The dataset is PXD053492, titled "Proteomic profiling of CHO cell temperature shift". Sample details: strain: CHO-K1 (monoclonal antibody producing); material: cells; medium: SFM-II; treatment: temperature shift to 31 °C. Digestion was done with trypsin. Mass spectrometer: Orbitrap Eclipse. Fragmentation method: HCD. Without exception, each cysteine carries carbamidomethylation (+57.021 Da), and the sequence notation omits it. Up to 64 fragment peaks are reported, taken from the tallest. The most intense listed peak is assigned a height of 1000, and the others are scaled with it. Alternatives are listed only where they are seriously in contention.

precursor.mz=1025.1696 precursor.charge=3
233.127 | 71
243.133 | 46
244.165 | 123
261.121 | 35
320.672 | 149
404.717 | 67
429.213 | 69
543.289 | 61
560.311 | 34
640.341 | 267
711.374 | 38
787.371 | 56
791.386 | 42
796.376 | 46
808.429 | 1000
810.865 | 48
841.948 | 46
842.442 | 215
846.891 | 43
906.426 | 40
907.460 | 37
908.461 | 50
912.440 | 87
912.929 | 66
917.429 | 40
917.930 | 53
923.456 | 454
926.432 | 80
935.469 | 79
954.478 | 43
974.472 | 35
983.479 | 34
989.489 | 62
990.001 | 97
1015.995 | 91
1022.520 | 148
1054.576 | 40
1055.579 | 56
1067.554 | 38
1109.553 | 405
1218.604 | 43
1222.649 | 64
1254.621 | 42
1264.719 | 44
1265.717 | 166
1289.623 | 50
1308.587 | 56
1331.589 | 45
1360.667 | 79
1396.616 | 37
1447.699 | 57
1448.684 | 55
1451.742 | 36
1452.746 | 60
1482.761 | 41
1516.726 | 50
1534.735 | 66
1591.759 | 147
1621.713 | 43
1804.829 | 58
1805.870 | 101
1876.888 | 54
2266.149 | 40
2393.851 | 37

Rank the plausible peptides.
LEWLQQHPGEAASSGPYLSVDPAPPAAER (almost certain)

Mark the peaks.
[(543.289, "y5+"), (640.341, "y6+"), (320.672, "y6++"), (711.374, "y7+"), (808.429, "y8+"), (404.717, "y8++"), (923.456, "y9+"), (1022.520, "y10+"), (1109.553, "y11+"), (1222.649, "y12+"), (1482.761, "y14+"), (243.133, "b2+"), (429.213, "b3+"), (935.469, "b7+"), (1218.604, "b10+"), (1289.623, "b11+"), (1360.667, "b12+"), (1447.699, "b13+"), (1534.735, "b14+"), (1591.759, "b15+"), (796.376, "b15++"), (926.432, "b17++"), (906.426, "y9-NH3+"), (1516.726, "b14-H2O+"), (787.371, "b15-H2O++"), (917.429, "b17-H2O++"), (917.930, "b17-NH3++"), (974.472, "b18-NH3++"), (233.127, "internal PY-CO"), (261.121, "internal PY"), (560.311, "internal PYLSV")]

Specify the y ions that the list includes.
y5, y6, y7, y8, y9, y10, y11, y12 and y14.